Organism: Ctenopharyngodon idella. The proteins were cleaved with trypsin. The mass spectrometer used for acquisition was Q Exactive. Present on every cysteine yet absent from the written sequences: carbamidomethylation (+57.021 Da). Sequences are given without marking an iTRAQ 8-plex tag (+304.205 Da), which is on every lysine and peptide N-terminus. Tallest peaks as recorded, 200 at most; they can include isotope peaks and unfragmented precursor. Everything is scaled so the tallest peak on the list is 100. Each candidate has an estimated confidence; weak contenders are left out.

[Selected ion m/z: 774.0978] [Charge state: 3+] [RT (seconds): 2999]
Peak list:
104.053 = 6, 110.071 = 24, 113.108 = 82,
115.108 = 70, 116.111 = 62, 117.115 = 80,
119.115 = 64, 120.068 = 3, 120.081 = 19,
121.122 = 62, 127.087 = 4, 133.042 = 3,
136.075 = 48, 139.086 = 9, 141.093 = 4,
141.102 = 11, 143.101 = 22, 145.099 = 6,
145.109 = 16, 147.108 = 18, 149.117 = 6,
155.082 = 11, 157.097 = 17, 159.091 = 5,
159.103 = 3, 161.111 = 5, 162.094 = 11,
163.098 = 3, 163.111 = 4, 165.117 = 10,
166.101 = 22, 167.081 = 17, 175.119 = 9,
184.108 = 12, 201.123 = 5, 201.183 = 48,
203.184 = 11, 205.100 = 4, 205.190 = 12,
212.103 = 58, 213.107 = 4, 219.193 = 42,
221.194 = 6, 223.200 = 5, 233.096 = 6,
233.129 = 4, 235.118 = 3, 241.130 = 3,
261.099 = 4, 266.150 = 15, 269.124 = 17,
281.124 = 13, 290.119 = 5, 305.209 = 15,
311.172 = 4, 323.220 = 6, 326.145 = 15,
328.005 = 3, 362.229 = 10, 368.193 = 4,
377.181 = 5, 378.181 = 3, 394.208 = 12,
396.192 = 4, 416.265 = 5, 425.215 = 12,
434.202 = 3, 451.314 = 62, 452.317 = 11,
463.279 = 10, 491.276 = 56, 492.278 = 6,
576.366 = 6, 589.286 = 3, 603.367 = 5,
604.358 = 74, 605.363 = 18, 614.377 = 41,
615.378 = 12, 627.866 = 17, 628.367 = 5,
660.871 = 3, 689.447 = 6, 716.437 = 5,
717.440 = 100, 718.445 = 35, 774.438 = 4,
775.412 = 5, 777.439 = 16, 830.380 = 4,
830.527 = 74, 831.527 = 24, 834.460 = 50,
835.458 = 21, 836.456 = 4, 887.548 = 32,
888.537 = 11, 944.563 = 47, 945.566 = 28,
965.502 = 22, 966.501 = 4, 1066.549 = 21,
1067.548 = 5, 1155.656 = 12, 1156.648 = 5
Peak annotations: no assignments
Candidate peptides: not identified
Observed mass: 2319.272 Da